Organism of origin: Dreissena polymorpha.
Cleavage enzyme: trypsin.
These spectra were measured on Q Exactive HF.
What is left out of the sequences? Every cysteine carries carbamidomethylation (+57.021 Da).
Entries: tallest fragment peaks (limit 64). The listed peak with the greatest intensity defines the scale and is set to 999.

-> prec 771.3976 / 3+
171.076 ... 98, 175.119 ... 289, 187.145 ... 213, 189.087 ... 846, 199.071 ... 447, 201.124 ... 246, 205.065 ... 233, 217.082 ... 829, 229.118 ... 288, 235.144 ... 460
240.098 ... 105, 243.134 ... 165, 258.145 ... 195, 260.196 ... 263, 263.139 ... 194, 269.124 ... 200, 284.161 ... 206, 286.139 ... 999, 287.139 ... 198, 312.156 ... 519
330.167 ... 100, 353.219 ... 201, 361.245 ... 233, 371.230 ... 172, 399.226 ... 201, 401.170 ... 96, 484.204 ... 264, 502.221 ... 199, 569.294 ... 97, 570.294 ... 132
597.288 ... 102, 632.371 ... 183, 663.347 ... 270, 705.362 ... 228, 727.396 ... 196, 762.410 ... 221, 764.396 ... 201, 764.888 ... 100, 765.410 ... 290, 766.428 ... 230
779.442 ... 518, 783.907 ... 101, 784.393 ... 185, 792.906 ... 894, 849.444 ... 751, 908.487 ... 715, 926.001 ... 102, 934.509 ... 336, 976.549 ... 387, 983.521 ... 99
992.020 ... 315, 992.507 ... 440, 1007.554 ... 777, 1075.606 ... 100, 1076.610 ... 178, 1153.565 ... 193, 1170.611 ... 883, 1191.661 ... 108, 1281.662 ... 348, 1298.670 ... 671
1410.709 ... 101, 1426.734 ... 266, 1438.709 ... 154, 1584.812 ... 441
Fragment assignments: 189.087 [a2], 199.071 [b2-H2O], 201.124 [ID-CO internal], 217.082 [b2], 229.118 [ID internal], 235.144 [YV-CO internal], 260.196 [y2], 263.139 [YV internal], 286.139 [IDG internal], 312.156 [b3-H2O], 330.167 [b3], 361.245 [y3], 399.226 [IDGL internal], 484.204 [b5-H2O], 502.221 [b5], 597.288 [b6-H2O], 632.371 [y5], 705.362 [y11-NH3(2+)], 762.410 [y6-NH3], 764.396 [y12(2+)], 779.442 [y6], 783.907 [y13-H2O(2+)], 784.393 [y13-NH3(2+)], 792.906 [y13(2+)], 849.444 [y14(2+)], 908.487 [y7], 926.001 [y16-NH3(2+)], 934.509 [y16(2+)], 992.020 [y17(2+)], 1007.554 [y8], 1170.611 [y9], 1281.662 [y10-NH3], 1298.670 [y10], 1426.734 [y11], 1584.812 [y13]
Potential peptides:
1) DTIDGLLGTQQYVEFRDTLK | very high, 99%
Modifications: none; Monoisotopic mass: 2311.1696 Da; Mass error: +0.6 ppm; Backbone bonds with an ion: 16 of 19; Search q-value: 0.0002